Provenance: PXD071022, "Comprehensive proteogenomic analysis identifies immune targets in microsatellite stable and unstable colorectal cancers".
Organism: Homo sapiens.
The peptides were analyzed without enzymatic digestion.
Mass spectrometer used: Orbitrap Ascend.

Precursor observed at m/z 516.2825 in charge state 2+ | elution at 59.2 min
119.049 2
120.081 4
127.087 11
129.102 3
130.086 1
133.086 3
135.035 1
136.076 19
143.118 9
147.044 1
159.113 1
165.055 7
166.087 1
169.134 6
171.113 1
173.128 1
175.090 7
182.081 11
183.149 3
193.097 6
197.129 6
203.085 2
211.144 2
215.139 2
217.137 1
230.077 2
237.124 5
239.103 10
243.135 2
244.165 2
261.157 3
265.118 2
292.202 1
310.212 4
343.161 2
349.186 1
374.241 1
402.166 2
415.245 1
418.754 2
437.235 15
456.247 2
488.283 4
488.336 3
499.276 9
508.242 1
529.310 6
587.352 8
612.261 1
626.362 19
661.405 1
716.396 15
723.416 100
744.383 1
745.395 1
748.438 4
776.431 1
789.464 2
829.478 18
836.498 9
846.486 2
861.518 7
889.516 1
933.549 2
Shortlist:
#1 AMIEVNINK - very high
Modifications: none | Calculated monoisotopic mass: 1030.5481 Da | Error: +2.3 ppm | Intensity explained: 17% | Bond coverage: 6 of 8 | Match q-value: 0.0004
Peak assignments:
- y1-H2O, 129.102
- y1-NH3, 130.086
- a2, 175.090
- b2, 203.085
- y2, 261.157
- y3, 374.241
- y7^2+, 415.245
- y4, 488.283
- y5, 587.352
- y6, 716.396
- y7, 829.478